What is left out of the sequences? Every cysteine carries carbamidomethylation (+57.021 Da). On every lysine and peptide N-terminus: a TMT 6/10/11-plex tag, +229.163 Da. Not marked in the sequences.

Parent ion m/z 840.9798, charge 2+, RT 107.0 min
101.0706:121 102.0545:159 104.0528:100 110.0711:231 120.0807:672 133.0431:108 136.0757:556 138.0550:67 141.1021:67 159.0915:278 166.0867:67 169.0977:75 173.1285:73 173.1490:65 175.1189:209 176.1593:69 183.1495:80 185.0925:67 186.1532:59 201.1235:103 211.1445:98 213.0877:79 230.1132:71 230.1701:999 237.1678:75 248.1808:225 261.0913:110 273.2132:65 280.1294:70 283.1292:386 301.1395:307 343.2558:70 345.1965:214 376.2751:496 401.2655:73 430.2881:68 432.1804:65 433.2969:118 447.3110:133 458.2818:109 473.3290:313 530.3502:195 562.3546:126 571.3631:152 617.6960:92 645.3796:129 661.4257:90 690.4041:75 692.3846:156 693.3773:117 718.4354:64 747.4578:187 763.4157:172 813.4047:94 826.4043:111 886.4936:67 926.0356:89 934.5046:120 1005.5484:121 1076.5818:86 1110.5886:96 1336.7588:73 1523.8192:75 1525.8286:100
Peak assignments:
* 175.1189 = y1 +R
* 747.4578 = y7
* 1110.5886 = y10 +FTD
* 1336.7588 = y12 +LL
* 345.1965 = b1 +D
* 458.2818 = b2 +L
* 571.3631 = b3 +L
* 718.4354 = b4 +F
* 934.5046 = b6 +TD
* 1005.5484 = b7 +A
* 1076.5818 = b8 +A
* 430.2881 = a2
* 120.0807 = F immonium
* 230.1701 = cleaved tag
Likeliest peptide: DLLFTDAAIGFLR
Confidence: near certain, 99%
Modified residues: only the fixed ones
Calculated mass: 1679.9449 Da
Intensity explained: 32%
Bonds covered: 8 of 12
Protein match: Inhibitor of carbonic anhydrase (INHCA, A0A3Q1MUV9)
Location: 316-328
Species: Bos taurus
Observed mass: 1679.945 Da
Order taken from the database: T5-D6, I9-L12

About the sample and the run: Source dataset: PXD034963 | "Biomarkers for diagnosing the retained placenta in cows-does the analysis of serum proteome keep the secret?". Source species: Bos taurus. Proteolysis was carried out with trypsin. The spectra were recorded on Q Exactive.